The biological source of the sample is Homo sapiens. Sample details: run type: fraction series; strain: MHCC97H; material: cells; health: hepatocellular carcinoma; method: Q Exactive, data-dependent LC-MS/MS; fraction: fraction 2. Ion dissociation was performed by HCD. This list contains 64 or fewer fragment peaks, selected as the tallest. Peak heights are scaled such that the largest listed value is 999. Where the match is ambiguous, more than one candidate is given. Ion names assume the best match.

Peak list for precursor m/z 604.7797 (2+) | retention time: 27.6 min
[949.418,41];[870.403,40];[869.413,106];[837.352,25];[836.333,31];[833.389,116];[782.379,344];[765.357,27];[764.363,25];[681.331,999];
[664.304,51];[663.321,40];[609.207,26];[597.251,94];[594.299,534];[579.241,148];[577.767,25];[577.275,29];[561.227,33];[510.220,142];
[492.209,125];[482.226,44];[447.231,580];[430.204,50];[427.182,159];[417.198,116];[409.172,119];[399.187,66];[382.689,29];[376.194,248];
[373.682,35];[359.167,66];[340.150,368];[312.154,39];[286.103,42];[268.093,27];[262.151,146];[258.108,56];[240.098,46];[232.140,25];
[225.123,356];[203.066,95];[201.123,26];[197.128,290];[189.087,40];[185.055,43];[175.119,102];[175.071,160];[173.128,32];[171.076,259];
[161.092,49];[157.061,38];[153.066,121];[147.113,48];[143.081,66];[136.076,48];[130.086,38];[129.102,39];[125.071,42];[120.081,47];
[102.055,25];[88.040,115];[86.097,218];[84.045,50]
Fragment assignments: y1 175.119 | y2 262.151 | y3 376.194 | y4 447.231 | y5 594.299 | y6 681.331 | y7 782.379 | y8 869.413 | b2 225.123 | b3 340.150 | b4 427.182 | y3-NH3 359.167 | y4-NH3 430.204 | y5-NH3 577.275 | y6-H2O 663.321 | y6-NH3 664.304 | y7-H2O 764.363 | y7-NH3 765.357 | y7-H2O^2 382.689 | b4-H2O 409.172 | b5-H2O 510.220 | b6-H2O 597.251 | a1 84.045 | a2 197.128 | a3 312.154 | a4 399.187 | ST-CO internal 161.092 | ST-H2O internal 171.076 | DS-CO internal 175.071 | DS-H2O internal 185.055 | ST internal 189.087 | DS internal 203.066 | LDST internal 417.198 | immonium L/I 86.097 | immonium D 88.040 | immonium F 120.081
Proposed peptide: [Gln->pyro-Glu]-QLDSTSFANSR (very strong)
Precursor mass error: -1.7 ppm
Share of listed intensity explained: 81%
Cleavages seen: 9 of 10
Organism: Homo sapiens
Precursor neutral mass: 1207.545 Da
Order taken from the database: Q1-L2